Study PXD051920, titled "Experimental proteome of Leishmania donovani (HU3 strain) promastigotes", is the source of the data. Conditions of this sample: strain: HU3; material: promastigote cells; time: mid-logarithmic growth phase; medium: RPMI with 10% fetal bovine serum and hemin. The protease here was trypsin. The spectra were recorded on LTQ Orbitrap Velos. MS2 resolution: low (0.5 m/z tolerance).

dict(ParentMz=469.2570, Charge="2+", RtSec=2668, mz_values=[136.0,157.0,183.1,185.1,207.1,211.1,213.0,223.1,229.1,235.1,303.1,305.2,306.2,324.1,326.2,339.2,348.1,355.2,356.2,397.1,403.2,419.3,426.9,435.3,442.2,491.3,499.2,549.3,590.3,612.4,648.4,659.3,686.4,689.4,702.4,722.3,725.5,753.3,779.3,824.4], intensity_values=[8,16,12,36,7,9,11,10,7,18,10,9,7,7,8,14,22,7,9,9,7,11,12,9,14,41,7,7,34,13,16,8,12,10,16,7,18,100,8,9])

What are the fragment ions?
m/z 136.0: Y immonium
m/z 157.0: a2
m/z 185.1: b2
m/z 348.1: b3
m/z 419.3: a4
m/z 491.3: y4
m/z 590.3: y5
m/z 659.3: b6-H2O
m/z 753.3: y6
m/z 824.4: y7

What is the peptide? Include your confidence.
LAYVTENK
Posterior probability: 99%